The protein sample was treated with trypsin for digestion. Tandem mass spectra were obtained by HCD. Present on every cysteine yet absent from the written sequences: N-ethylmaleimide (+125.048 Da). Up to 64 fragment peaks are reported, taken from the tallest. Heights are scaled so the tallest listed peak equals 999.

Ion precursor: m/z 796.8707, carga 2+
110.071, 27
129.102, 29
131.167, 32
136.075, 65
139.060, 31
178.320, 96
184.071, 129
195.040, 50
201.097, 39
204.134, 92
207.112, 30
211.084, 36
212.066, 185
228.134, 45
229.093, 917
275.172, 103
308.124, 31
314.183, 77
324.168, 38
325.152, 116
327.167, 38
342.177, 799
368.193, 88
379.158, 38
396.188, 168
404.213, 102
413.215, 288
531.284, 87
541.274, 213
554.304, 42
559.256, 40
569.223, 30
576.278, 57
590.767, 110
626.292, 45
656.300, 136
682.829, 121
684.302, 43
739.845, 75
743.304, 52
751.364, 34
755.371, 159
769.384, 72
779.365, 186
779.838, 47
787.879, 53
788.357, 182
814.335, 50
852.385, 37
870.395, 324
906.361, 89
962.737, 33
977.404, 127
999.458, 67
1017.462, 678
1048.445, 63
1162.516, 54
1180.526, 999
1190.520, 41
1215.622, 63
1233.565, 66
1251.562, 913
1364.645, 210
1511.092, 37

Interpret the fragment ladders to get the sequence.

The 2+ precursor at m/z 796.8707 corresponds to a neutral mass of 1591.727 Da.

y series, C-terminal end first, starting from the mass of water plus a proton (19.018):
y2 204.134: +185.116 = a mass that would fit G + K
y3 275.172: +71.038 = A
y4 404.213: +129.041 = E
y5 541.274: +137.061 = H
y6 656.300: +115.026 = D
y7 755.371: +99.071 = V
y8 870.395: +115.024 = D
y9 1017.462: +147.067 = F
y10 1180.526: +163.064 = Y
y11 1251.562: +71.036 = A
y12 1364.645: +113.083 = L/I
What remains between the final y ion and the whole peptide (MH+)? 228.09 = a mass that would fit M + P, or N + N

b ions, from the N-terminus, starting at a proton (1.007):
b2 229.093: +228.086 = a mass that would fit M + P, or N + N
b3 342.177: +113.084 = L/I
b4 413.215: +71.038 = A
b5 576.278: +163.063 = Y

That gives {228.086}LAYFDVDHEA{185.116}; these steps do not settle the rest. Read L as L or I.

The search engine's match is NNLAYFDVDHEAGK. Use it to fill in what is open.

228.086: NN, 228.086 by calculation
185.116: GK, 185.116 by calculation
The whole peptide comes to 1591.727 Da, against 1591.727 measured.

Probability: 0.99
Fragment matches: 110.07 immonium H, 129.10 y1-H2O, 136.08 immonium Y, 201.10 a2, 204.13 y2, 211.08 b2-H2O, 212.07 b2-NH3, 228.13 int(NL), 229.09 b2, 275.17 y3, 314.18 a3, 324.17 b3-H2O, 325.15 b3-NH3, 342.18 b3, 396.19 b4-NH3, 404.21 y4, 413.22 b4, 541.27 y5, 559.26 b5-NH3, 576.28 b5, 590.77 y10++, 656.30 y6, 682.83 y12++, 739.85 y13++, 755.37 y7, 788.36 parent-NH3++, 852.39 y8-H2O, 870.40 y8, 999.46 y9-H2O, 1017.46 y9, 1162.52 y10-H2O, 1180.53 y10, 1251.56 y11, 1364.65 y12